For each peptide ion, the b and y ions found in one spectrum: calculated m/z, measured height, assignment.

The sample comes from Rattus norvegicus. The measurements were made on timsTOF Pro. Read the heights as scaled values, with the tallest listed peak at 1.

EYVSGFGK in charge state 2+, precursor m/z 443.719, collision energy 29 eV
picco 204.134: 0.486 "y2"
picco 351.203: 0.911 "y3"
picco 408.224: 0.966 "y4"
picco 495.256: 1.000 "y5"
picco 594.325: 0.781 "y6"
picco 740.325: 0.541 "b7"
picco 757.388: 0.685 "y7"

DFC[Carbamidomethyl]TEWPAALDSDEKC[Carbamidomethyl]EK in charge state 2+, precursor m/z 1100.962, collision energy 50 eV
picco 423.133: 0.573 "b3"
picco 524.181: 0.640 "b4"
picco 564.281: 1.000 "y4"
picco 653.224: 0.626 "b5"
picco 693.324: 0.573 "y5"
picco 839.303: 0.400 "b6"
picco 895.383: 0.680 "y7"
picco 1010.410: 0.680 "y8"
picco 1194.531: 0.507 "y10"
picco 1265.568: 0.760 "y11"
picco 1362.621: 0.173 "y12"

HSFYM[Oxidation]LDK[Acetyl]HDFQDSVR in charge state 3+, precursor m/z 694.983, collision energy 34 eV
picco 225.098: 0.310 "b2"
picco 361.219: 0.472 "y3"
picco 372.167: 0.542 "b3"
picco 398.178: 0.373 "b6(2+)"
picco 476.246: 0.260 "y4"
picco 502.233: 0.747 "y8(2+)"
picco 535.230: 0.204 "b4"
picco 587.286: 0.556 "y9(2+)"
picco 604.305: 0.317 "y5"
picco 609.274: 0.620 "b9(2+)"
picco 644.799: 0.451 "y10(2+)"
picco 666.788: 0.556 "b10(2+)"
picco 701.341: 1.000 "y11(2+)"
picco 740.322: 0.416 "b11(2+)"
picco 751.373: 0.493 "y6"
picco 856.391: 0.627 "y13(2+)"
picco 861.865: 0.655 "b13(2+)"
picco 866.400: 0.535 "y7"
picco 905.380: 0.479 "b14(2+)"
picco 910.376: 0.338 "b7"
picco 929.925: 0.774 "y14(2+)"
picco 973.441: 0.331 "y15(2+)"
picco 1003.459: 0.148 "y8"
picco 1080.482: 0.317 "b8"
picco 1173.565: 0.253 "y9"
picco 1288.592: 0.063 "y10"

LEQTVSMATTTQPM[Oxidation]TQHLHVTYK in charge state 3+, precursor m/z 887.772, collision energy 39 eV
picco 243.134: 0.972 "b2"
picco 371.193: 0.111 "b3"
picco 411.224: 0.139 "y3"
picco 472.240: 1.000 "b4"
picco 571.309: 0.356 "b5"
picco 658.341: 0.417 "b6"
picco 685.848: 0.435 "y11(2+)"
picco 789.381: 0.551 "b7"
picco 800.401: 0.218 "y13(2+)"
picco 850.925: 0.347 "y14(2+)"
picco 860.418: 0.162 "b8"
picco 901.449: 0.148 "y15(2+)"
picco 936.967: 0.574 "y16(2+)"
picco 961.466: 0.347 "b9"
picco 1002.487: 0.509 "y17(2+)"
picco 1046.004: 0.958 "y18(2+)"
picco 1095.538: 0.403 "y19(2+)"
picco 1126.046: 0.370 "b20(2+)"
picco 1146.062: 0.245 "y20(2+)"
picco 1210.091: 0.417 "y21(2+)"
picco 1274.612: 0.259 "y22(2+)"
picco 1291.620: 0.194 "b12"

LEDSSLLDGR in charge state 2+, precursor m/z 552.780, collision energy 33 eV
picco 347.167: 0.332 "y3"
picco 358.161: 0.195 "b3"
picco 445.193: 0.202 "b4"
picco 660.367: 1.000 "y6"
picco 747.400: 0.882 "y7"
picco 758.393: 0.256 "b7"
picco 862.427: 0.645 "y8"
picco 873.420: 0.137 "b8"
picco 991.469: 0.156 "y9"

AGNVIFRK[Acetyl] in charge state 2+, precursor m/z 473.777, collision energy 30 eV
picco 243.109: 0.485 "b3"
picco 342.177: 1.000 "b4"
picco 345.224: 0.381 "y2"
picco 492.293: 0.634 "y3"
picco 605.377: 0.970 "y4"
picco 704.445: 0.269 "y5"

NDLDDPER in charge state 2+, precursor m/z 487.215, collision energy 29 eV
picco 343.161: 0.277 "b3"
picco 401.214: 0.589 "y3"
picco 516.241: 0.203 "y4"
picco 631.268: 0.594 "y5"
picco 744.352: 1.000 "y6"
picco 859.379: 0.114 "y7"

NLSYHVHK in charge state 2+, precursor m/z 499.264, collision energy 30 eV
picco 284.172: 0.708 "y2"
picco 315.166: 0.592 "b3"
picco 383.240: 0.485 "y3"
picco 520.299: 0.670 "y4"
picco 615.289: 0.680 "b5"
picco 683.362: 0.825 "y5"
picco 714.357: 0.680 "b6"
picco 770.394: 1.000 "y6"
picco 851.416: 0.350 "b7"
picco 883.478: 0.340 "y7"

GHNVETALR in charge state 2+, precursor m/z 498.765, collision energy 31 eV
picco 309.131: 0.415 "b3"
picco 408.199: 0.642 "b4"
picco 460.288: 0.862 "y4"
picco 589.330: 1.000 "y5"
picco 638.289: 0.488 "b6"
picco 688.399: 0.740 "y6"
picco 709.326: 0.163 "b7"
picco 802.442: 0.943 "y7"

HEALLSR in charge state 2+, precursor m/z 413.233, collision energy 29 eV
picco 267.109: 0.819 "b2"
picco 338.146: 0.181 "b3"
picco 451.230: 0.462 "b4"
picco 488.319: 0.606 "y4"
picco 559.356: 1.000 "y5"
picco 564.314: 0.350 "b5"
picco 688.399: 0.844 "y6"

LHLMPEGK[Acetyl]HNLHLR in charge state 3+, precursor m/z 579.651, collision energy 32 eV
picco 251.150: 0.368 "b2"
picco 288.203: 0.124 "y2"
picco 326.698: 0.071 "y5(2+)"
picco 364.234: 0.412 "b3"
picco 395.228: 0.128 "y6(2+)"
picco 425.262: 0.143 "y3"
picco 480.280: 0.148 "y7(2+)"
picco 495.275: 0.099 "b4"
picco 508.791: 0.120 "y8(2+)"
picco 538.346: 0.135 "y4"
picco 543.282: 0.053 "b9(2+)"
picco 573.312: 0.128 "y9(2+)"
picco 592.328: 0.056 "b5"
picco 600.303: 0.060 "b10(2+)"
picco 621.839: 1.000 "y10(2+)"
picco 652.389: 0.367 "y5"
picco 656.845: 0.015 "b11(2+)"
picco 687.359: 0.664 "y11(2+)"
picco 721.370: 0.013 "b6"
picco 725.375: 0.044 "b12(2+)"
picco 743.901: 0.376 "y12(2+)"
picco 778.392: 0.004 "b7"
picco 781.917: 0.038 "b13(2+)"
picco 789.448: 0.248 "y6"
picco 812.430: 0.067 "y13(2+)"
picco 948.497: 0.039 "b8"
picco 959.553: 0.042 "y7"
picco 1016.575: 0.144 "y8"
picco 1085.556: 0.012 "b9"
picco 1145.617: 0.040 "y9"
picco 1199.599: 0.022 "b10"
picco 1242.670: 0.090 "y10"
picco 1312.683: 0.011 "b11"
picco 1373.711: 0.027 "y11"

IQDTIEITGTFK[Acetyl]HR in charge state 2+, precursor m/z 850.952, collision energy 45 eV
picco 242.150: 0.243 "b2"
picco 312.178: 0.403 "y2"
picco 357.177: 0.480 "b3"
picco 458.225: 0.704 "b4"
picco 482.283: 0.379 "y3"
picco 571.309: 0.388 "b5"
picco 629.352: 0.228 "y4"
picco 700.351: 0.359 "b6"
picco 730.399: 0.345 "y5"
picco 787.421: 1.000 "y6"
picco 813.435: 0.345 "b7"
picco 888.469: 0.961 "y7"
picco 914.483: 0.228 "b8"
picco 971.504: 0.126 "b9"
picco 1001.553: 0.543 "y8"
picco 1130.595: 0.718 "y9"
picco 1243.679: 0.262 "y10"
picco 1344.727: 0.170 "y11"
picco 1459.754: 0.219 "y12"

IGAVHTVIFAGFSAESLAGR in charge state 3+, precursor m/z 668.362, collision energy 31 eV
picco 232.140: 0.290 "y2"
picco 303.178: 0.171 "y3"
picco 395.706: 0.168 "y8(2+)"
picco 396.242: 0.140 "b8(2+)"
picco 416.262: 0.220 "y4"
picco 469.241: 0.528 "y9(2+)"
picco 469.777: 0.150 "b9(2+)"
picco 497.751: 0.122 "y10(2+)"
picco 503.294: 0.860 "y5"
picco 505.295: 0.119 "b10(2+)"
picco 533.270: 0.052 "y11(2+)"
picco 533.806: 0.453 "b11(2+)"
picco 579.325: 0.202 "b6"
picco 606.804: 0.181 "y12(2+)"
picco 607.340: 0.088 "b12(2+)"
picco 632.336: 0.671 "y6"
picco 650.856: 0.344 "b13(2+)"
picco 678.393: 0.171 "b7"
picco 686.375: 0.215 "b14(2+)"
picco 703.373: 0.560 "y7"
picco 750.896: 0.192 "b15(2+)"
picco 763.404: 0.161 "y15(2+)"
picco 790.405: 1.000 "y8"
picco 791.477: 0.355 "b8"
picco 794.412: 0.153 "b16(2+)"
picco 916.986: 0.140 "y18(2+)"
picco 937.474: 0.106 "y9"
picco 938.546: 0.244 "b9"
picco 945.497: 0.238 "y19(2+)"
picco 994.495: 0.249 "y10"
picco 1009.583: 0.192 "b10"
picco 1065.532: 0.023 "y11"
picco 1066.604: 0.373 "b11"
picco 1212.601: 0.067 "y12"
picco 1213.673: 0.130 "b12"
picco 1300.705: 0.060 "b13"